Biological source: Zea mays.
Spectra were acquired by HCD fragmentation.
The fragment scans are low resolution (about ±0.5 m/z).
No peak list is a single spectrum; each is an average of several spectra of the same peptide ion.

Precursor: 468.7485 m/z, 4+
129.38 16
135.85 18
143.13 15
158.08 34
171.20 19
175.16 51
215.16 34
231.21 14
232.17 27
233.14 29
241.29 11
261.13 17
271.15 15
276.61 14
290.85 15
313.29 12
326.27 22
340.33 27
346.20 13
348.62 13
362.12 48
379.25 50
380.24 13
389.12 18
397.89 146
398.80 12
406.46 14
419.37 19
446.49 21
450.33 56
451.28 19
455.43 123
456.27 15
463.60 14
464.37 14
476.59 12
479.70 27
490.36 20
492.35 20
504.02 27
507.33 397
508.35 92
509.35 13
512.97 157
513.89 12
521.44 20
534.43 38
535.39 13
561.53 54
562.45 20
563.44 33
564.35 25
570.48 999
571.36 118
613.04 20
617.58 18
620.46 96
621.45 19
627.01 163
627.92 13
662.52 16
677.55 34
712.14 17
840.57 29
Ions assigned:
* 158.08 = y1-NH3+
* 175.16 = y1+
* 215.16 = y2-NH3+
* 232.17 = y2+
* 340.33 = b6++
* 379.25 = y3+
* 380.24 = y3+ isotope
* 397.89 = b7++
* 450.33 = y4+
* 451.28 = y4+ isotope
* 455.43 = b8++
* 507.33 = y5+
* 508.35 = y5+ isotope
* 512.97 = b9++
* 563.44 = b5-NH3+
* 570.48 = b10++
* 620.46 = y6+
* 621.45 = y6+ isotope
* 627.01 = b11++
* 840.57 = b16-H2O++
Call: RRPVAVDDDDLLGAFGR (99%)
PTMs: none
Formula: C80H130N26O26
Residues the ladder does not order: R1-V6